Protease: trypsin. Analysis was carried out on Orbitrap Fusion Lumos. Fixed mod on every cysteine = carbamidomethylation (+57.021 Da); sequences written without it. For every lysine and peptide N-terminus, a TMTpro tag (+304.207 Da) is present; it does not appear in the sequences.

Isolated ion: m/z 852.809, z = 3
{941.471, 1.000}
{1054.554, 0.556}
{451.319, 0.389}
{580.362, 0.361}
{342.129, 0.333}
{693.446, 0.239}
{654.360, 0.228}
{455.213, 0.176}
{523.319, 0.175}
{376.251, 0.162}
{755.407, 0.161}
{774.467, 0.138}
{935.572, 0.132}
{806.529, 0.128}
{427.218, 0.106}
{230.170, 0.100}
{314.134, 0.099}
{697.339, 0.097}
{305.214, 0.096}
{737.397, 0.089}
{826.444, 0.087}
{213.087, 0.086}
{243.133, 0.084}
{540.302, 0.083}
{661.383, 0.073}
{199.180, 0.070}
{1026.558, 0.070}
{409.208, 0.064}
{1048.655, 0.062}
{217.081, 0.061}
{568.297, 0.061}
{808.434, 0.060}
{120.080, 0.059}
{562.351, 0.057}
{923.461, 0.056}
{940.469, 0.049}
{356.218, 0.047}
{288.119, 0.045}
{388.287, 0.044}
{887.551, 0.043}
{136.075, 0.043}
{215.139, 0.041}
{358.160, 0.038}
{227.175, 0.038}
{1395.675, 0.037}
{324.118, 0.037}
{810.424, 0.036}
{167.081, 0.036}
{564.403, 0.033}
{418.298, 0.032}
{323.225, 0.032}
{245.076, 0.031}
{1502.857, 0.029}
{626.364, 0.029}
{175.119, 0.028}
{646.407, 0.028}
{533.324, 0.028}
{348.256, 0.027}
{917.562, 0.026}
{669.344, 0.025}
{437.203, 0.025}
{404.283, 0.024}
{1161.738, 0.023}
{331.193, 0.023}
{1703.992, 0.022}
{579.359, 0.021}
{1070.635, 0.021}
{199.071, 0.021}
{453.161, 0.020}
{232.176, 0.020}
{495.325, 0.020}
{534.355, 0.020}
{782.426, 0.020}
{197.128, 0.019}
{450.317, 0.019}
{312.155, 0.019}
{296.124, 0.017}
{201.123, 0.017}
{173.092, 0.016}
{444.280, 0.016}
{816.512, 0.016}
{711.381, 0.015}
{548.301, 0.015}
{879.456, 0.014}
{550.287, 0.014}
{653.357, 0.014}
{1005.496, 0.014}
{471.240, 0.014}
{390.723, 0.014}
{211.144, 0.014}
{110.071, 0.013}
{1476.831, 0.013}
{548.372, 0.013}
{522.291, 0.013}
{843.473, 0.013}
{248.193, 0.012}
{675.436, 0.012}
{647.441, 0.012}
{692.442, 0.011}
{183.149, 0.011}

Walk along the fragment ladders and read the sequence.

The neutral mass calculated from the precursor m/z 852.809 and charge 3+ is 2555.405 Da.

y series, reading in from the C-terminus, initial value water plus a proton (19.018):
y1 451.319: +432.301 = K(+304.21)
y2 580.362: +129.043 = E
y3 693.446: +113.084 = L/I
y4 806.529: +113.083 = L/I
y5 935.572: +129.043 = E
y6 1048.655: +113.083 = L/I
y7 1161.738: +113.083 = L/I
y? 1502.857: +341.119 = a gap, not read here
The whole peptide (MH+) lies 1053.56 above the last y ion, matching a gap, not read here

Here is the b series, read from the N-terminus and starting from a proton (1.007):
b1 376.251: +375.244 = A with the terminal +304.21
b2 523.319: +147.068 = F
b3 654.360: +131.041 = M
b4 755.407: +101.047 = T
b5 826.444: +71.037 = A
b6 941.471: +115.027 = D
b7 1054.554: +113.083 = L/I
b? 1395.675: +341.121 = a gap, not read here

That gives AFMTADL{341.121}LLELLEK; these steps do not settle the rest. Each L may be isoleucine.

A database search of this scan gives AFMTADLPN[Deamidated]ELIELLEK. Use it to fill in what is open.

- PN[Deamidated]E: calculated 341.122, observed 341.121
Whole peptide: calculated 2555.405 Da, measured 2555.405.

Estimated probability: 95%
Labelled peaks: 451.32 is y1+, 580.36 is y2+, 693.45 is y3+, 806.53 is y4+, 935.57 is y5+, 1048.66 is y6+, 1161.74 is y7+, 1502.86 is y10+, 376.25 is b1+, 523.32 is b2+, 654.36 is b3+, 755.41 is b4+, 826.44 is b5+, 941.47 is b6+, 1054.55 is b7+, 1395.68 is b10+, 562.35 is y2-H2O+, 675.44 is y3-H2O+, 917.56 is y5-H2O+, 737.40 is b4-H2O+, 808.43 is b5-H2O+, 923.46 is b6-H2O+, 348.26 is a1+, 495.33 is a2+, 626.36 is a3+, 1026.56 is a7+, 173.09 is internal TA, 183.15 is internal LP-CO, 199.18 is internal LI-CO, 211.14 is internal LP, 213.09 is internal PN[Deamidated], 215.14 is internal EL-CO, 217.08 is internal N[Deamidated]E-CO, 227.18 is internal LI, 243.13 is internal EL, 245.08 is internal N[Deamidated]E, 288.12 is internal TAD, 324.12 is internal PN[Deamidated]E-H2O, 342.13 is internal PN[Deamidated]E, 356.22 is internal ELI, 358.16 is internal N[Deamidated]EL, 455.21 is internal LPN[Deamidated]E, 568.30 is internal PN[Deamidated]ELI, 697.34 is internal PN[Deamidated]ELIE, 120.08 is imm(F), 305.21 is whole tag